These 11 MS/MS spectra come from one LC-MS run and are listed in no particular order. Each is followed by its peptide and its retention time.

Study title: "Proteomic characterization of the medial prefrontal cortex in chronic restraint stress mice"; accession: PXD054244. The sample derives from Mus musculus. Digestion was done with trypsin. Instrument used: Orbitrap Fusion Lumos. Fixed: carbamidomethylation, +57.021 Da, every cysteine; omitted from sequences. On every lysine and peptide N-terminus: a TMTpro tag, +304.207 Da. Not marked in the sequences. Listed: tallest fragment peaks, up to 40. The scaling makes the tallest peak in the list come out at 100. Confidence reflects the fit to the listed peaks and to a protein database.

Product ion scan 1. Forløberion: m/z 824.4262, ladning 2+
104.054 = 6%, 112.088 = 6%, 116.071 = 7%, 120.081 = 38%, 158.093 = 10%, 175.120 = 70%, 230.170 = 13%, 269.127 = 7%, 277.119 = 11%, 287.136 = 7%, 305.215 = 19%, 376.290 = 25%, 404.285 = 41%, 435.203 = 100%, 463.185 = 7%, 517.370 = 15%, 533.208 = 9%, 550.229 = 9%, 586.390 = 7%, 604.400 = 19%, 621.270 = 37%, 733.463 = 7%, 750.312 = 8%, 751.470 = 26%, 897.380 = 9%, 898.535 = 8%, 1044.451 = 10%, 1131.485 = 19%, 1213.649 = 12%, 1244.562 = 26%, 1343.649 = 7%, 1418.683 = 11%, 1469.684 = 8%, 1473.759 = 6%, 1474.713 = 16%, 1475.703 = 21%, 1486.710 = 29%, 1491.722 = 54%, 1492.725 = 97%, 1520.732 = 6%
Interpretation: VLSFFEADMER - 99%
Marked peaks: y1 = 175.120, y3 = 435.203, y4 = 550.229, y5 = 621.270, y6 = 750.312, y7 = 897.380, y8 = 1044.451, y9 = 1131.485, y10 = 1244.562, b1 = 404.285, b2 = 517.370, b3 = 604.400, b4 = 751.470, b5 = 898.535, b8 = 1213.649, y1-NH3 = 158.093, y2-NH3 = 287.136, y4-NH3 = 533.208, b3-H2O = 586.390, b4-H2O = 733.463, a1 = 376.290, internal FE = 277.119, internal FEAD = 463.185, imm M = 104.054, imm R-NH3 = 112.088, imm F = 120.081, intact tag = 305.215
tR = 58.1 min

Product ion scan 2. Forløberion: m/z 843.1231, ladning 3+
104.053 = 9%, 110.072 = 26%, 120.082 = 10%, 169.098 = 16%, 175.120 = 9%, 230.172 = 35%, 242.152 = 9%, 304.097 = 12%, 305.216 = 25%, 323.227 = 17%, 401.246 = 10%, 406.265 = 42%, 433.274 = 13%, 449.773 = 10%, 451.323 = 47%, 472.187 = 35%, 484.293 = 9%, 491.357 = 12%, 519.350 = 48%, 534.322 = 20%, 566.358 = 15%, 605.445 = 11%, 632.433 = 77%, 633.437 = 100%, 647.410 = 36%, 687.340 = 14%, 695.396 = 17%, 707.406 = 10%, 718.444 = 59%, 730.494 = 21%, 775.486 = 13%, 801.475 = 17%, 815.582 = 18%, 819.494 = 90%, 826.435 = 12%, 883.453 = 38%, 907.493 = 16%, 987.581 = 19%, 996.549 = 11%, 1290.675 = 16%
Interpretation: QTLATPAMGDIQIGMEDK - 99%
Marked peaks: y1 = 451.323, y2 = 566.358, y3 = 695.396, y4 = 826.435, y5 = 883.453, y6 = 996.549, b1 = 433.274, b2 = 534.322, b3 = 647.410, b4 = 718.444, b5 = 819.494, b7 = 987.581, b10 = 1290.675, b5-H2O = 801.475, internal PA = 169.098, internal IQ = 242.152, internal MGD = 304.097, internal PAMGD = 472.187, imm M = 104.053, intact tag = 305.216
tR = 46.6 min

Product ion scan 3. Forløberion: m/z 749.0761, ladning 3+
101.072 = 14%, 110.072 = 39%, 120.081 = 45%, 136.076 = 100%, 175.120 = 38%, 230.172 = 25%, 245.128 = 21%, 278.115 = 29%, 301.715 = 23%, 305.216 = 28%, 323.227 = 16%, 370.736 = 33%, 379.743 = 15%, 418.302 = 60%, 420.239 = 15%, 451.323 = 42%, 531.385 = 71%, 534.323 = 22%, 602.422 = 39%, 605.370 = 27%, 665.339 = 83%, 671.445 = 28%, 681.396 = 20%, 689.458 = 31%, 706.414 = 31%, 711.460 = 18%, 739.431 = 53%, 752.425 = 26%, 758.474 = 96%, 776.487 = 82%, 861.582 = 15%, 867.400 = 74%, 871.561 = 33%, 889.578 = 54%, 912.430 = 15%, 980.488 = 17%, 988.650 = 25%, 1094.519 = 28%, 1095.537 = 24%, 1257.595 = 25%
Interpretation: ILASSLVYNISDGQFASR - 99%
Marked peaks: y1 = 175.120, y6 = 665.339, y8 = 867.400, y9 = 980.488, y10 = 1094.519, y11 = 1257.595, b1 = 418.302, b2 = 531.385, b3 = 602.422, b4 = 689.458, b5 = 776.487, b6 = 889.578, b7 = 988.650, y2-NH3 = 245.128, b4-H2O = 671.445, b5-H2O = 758.474, b6-H2O = 871.561, a6 = 861.582, internal YN = 278.115, imm Q = 101.072, imm F = 120.081, imm Y = 136.076, intact tag = 305.216
tR = 55.6 min

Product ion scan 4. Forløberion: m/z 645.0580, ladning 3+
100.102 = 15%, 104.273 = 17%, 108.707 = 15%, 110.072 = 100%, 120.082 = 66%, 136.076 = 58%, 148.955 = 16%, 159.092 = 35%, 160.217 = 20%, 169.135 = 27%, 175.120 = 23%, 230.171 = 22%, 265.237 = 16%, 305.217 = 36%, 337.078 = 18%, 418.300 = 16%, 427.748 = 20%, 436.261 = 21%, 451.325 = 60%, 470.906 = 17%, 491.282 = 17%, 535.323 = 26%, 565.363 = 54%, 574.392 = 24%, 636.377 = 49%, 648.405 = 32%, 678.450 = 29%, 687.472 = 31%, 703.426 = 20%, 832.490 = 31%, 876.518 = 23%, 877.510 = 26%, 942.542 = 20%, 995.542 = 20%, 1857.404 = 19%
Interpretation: IM(ox)APVYFILGGK - 99%
Marked peaks: y1 = 451.325, y3 = 565.363, y4 = 678.450, b1 = 418.300, b3 = 636.377, b5 = 832.490, b6 = 995.542, imm F = 120.082, imm Y = 136.076, intact tag = 305.217
tR = 57.6 min

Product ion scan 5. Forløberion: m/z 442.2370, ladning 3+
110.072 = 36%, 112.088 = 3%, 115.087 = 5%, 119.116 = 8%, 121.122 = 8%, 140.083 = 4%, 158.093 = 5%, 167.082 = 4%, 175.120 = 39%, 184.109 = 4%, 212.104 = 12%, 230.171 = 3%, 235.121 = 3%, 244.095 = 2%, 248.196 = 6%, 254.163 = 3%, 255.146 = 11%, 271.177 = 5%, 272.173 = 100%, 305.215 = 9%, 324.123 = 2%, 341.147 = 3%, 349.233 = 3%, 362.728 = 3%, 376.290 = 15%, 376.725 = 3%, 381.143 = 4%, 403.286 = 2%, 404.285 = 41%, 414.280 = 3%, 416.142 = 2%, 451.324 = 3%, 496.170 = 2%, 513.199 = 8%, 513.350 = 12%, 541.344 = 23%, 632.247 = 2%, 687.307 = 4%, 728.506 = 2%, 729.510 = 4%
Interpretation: VHPNEGDPR - 99%
Marked peaks: y1 = 175.120, y2 = 272.173, y6 = 687.307, b1 = 404.285, b2 = 541.344, b2^2 = 271.177, b4^2 = 376.725, y1-NH3 = 158.093, y2-H2O = 254.163, y2-NH3 = 255.146, a1 = 376.290, a2 = 513.350, internal PN-CO = 184.109, internal PN = 212.104, internal HP = 235.121, internal NE = 244.095, internal PNE = 341.147, internal NEGD = 416.142, internal PNEGD = 513.199, imm H = 110.072, imm R-NH3 = 112.088, intact tag = 305.215
tR = 18.7 min

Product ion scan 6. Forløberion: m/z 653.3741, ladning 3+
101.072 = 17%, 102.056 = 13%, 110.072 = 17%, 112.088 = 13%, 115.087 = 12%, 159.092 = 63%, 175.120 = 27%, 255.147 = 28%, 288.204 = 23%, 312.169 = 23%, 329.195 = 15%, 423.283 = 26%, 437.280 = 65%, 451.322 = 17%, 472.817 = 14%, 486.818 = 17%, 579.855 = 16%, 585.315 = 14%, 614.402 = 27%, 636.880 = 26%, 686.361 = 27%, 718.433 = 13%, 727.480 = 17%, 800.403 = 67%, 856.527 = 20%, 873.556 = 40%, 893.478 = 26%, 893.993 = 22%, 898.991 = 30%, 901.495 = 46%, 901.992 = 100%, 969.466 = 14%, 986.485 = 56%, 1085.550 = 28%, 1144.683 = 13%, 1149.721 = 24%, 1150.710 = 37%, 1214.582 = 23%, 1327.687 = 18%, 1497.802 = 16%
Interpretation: RGILEVWNTQQGPR - 99%
Marked peaks: y1 = 175.120, y3 = 329.195, y5 = 585.315, y6 = 686.361, y7 = 800.403, y8 = 986.485, y9 = 1085.550, y10 = 1214.582, y11 = 1327.687, y13 = 1497.802, b5 = 873.556, b5^2 = 437.280, b6^2 = 486.818, b7^2 = 579.855, b8^2 = 636.880, y2-NH3 = 255.147, y3-NH3 = 312.169, y8-NH3 = 969.466, b3-NH3 = 614.402, b4-NH3 = 727.480, b5-NH3 = 856.527, imm Q = 101.072, imm E = 102.056, imm R-NH3 = 112.088, imm W = 159.092
tR = 38.4 min

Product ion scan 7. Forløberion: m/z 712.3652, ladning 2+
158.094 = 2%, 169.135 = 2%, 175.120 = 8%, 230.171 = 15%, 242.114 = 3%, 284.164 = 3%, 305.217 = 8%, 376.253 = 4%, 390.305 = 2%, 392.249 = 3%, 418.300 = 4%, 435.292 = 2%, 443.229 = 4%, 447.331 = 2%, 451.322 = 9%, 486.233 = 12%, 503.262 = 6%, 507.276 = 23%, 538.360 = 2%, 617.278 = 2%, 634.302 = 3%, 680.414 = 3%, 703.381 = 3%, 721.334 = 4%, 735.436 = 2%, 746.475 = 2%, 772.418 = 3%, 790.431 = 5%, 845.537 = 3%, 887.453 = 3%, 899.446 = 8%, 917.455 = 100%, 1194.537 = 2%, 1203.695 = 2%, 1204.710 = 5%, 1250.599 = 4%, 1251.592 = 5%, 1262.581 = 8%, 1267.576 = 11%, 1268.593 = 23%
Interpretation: SDPVSMPGSSR - 99%
Marked peaks: y1 = 175.120, y5 = 503.262, y6 = 634.302, y7 = 721.334, y9 = 917.455, b1 = 392.249, b2 = 507.276, b5 = 790.431, y1-NH3 = 158.094, y5-NH3 = 486.233, y6-NH3 = 617.278, y9-H2O = 899.446, b5-H2O = 772.418, internal PGS = 242.114, internal PVS = 284.164, intact tag = 305.217
tR = 26.5 min

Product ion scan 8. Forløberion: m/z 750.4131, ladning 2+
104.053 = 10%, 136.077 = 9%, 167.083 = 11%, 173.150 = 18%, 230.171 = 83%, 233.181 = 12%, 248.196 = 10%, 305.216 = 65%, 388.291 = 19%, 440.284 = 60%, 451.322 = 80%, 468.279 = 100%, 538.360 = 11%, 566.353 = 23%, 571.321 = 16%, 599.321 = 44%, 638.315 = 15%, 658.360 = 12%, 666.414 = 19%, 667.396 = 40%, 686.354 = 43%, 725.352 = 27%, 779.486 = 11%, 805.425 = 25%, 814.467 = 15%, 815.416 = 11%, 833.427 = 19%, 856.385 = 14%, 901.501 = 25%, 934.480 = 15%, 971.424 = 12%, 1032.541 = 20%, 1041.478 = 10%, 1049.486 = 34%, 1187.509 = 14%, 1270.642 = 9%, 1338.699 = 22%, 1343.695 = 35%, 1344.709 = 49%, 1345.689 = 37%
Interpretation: YMSFTDK - 99%
Marked peaks: y1 = 451.322, y2 = 566.353, y3 = 667.396, y4 = 814.467, y5 = 901.501, y6 = 1032.541, b1 = 468.279, b2 = 599.321, b3 = 686.354, b4 = 833.427, b5 = 934.480, b4-H2O = 815.416, a1 = 440.284, a2 = 571.321, a3 = 658.360, a4 = 805.425, imm M = 104.053, imm Y = 136.077, intact tag = 305.216
Further peaks fit a co-eluting peptide: MSDSMDTDPSVLGASK, charge 3, m/z 750.38; its peaks: b3 = 638.315, y4 = 666.414, b4 = 725.352, b5 = 856.385, b6 = 971.424
tR = 39.3 min

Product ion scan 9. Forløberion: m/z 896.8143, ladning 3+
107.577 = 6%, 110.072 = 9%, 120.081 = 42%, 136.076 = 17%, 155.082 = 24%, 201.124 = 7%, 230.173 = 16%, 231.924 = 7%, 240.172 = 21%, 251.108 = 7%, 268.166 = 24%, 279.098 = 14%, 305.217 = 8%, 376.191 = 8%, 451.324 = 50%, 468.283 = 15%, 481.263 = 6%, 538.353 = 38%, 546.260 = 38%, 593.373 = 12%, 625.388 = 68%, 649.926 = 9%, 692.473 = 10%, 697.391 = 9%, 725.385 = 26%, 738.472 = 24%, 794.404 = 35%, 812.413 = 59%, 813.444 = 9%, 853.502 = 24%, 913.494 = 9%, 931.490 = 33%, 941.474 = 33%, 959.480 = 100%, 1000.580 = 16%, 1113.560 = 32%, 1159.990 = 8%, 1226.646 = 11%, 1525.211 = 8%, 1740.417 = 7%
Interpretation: YAGESFPGIYDALFDISSK - 99%
Marked peaks: y1 = 451.324, y2 = 538.353, y3 = 625.388, y4 = 738.472, y5 = 853.502, y6 = 1000.580, b1 = 468.283, b4 = 725.385, b5 = 812.413, b6 = 959.480, b8 = 1113.560, b9 = 1226.646, b5-H2O = 794.404, b6-H2O = 941.474, a4 = 697.391, a6 = 931.490, internal PG = 155.082, internal IS = 201.124, internal PGI = 268.166, internal YD = 279.098, internal LFD = 376.191, internal PGIYD = 546.260, imm F = 120.081, imm Y = 136.076, intact tag = 305.217
tR = 61.0 min

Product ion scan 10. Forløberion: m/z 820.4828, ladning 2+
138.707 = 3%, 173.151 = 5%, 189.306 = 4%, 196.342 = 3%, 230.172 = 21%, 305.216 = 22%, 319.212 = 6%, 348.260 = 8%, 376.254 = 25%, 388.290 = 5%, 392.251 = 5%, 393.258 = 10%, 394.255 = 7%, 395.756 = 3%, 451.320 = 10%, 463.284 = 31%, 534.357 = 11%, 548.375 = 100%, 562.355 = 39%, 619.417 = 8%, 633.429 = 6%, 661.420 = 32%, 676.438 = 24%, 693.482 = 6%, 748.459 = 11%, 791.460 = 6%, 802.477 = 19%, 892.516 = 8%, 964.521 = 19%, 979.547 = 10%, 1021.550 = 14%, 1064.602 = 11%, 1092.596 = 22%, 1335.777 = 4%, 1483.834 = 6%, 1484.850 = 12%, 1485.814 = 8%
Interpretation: ASVVSTDGAPK - 99%
Marked peaks: y1 = 451.320, y2 = 548.375, y3 = 619.417, y4 = 676.438, y5 = 791.460, y6 = 892.516, y7 = 979.547, b1 = 376.254, b2 = 463.284, b3 = 562.355, b4 = 661.420, b5 = 748.459, b7 = 964.521, b8 = 1021.550, b9 = 1092.596, a1 = 348.260, a3 = 534.357, a4 = 633.429, a9 = 1064.602, intact tag = 305.216
tR = 27.1 min

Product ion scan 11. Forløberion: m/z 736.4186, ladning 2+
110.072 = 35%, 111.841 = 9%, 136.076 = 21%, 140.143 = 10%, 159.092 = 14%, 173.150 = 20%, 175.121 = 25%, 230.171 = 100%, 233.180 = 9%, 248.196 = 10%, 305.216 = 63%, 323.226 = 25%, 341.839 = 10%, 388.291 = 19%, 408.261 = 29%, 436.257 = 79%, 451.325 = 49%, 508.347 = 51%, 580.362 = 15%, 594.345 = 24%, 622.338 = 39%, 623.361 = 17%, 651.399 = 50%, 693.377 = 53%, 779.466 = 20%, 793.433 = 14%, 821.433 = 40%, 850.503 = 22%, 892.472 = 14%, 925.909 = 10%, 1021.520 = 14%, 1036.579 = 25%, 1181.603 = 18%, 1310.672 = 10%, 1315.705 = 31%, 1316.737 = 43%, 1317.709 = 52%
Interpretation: MWAQAEK - 99%
Marked peaks: y1 = 451.325, y2 = 580.362, y3 = 651.399, y4 = 779.466, y5 = 850.503, y6 = 1036.579, b1 = 436.257, b2 = 622.338, b3 = 693.377, b4 = 821.433, b5 = 892.472, b6 = 1021.520, a1 = 408.261, a2 = 594.345, imm W = 159.092, intact tag = 305.216
tR = 35.4 min